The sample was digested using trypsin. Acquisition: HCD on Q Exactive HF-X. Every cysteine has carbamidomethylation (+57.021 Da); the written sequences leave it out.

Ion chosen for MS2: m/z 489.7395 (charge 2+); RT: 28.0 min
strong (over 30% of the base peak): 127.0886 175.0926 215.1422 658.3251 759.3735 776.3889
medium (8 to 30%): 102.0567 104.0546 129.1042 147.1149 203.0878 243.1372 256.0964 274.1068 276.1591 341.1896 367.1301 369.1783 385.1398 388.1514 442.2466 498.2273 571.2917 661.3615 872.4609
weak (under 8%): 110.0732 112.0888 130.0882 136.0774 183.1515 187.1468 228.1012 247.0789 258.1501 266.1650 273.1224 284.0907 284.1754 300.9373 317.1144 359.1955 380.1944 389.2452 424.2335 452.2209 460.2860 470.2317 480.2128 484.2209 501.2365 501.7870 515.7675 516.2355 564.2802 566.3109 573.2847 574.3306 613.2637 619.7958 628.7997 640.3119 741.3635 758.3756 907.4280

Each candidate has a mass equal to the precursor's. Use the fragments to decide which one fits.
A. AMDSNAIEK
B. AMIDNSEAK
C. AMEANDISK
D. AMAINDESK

A
The matched b and y ions number 8 for A, 4 for B, 4 for C and 4 for D.

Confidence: 99%
Identified fragments:
102.06 imm. E
104.05 imm. M
129.10 y1-H2O
130.09 y1-NH3
147.11 y1
175.09 a2
203.09 b2
258.15 y2-H2O
273.12 internal SNA
276.16 y2
317.11 internal DSN
388.15 internal DSNA
389.25 y3
460.29 y4
574.33 y5
661.36 y6
758.38 y7-H2O
776.39 y7
907.43 y8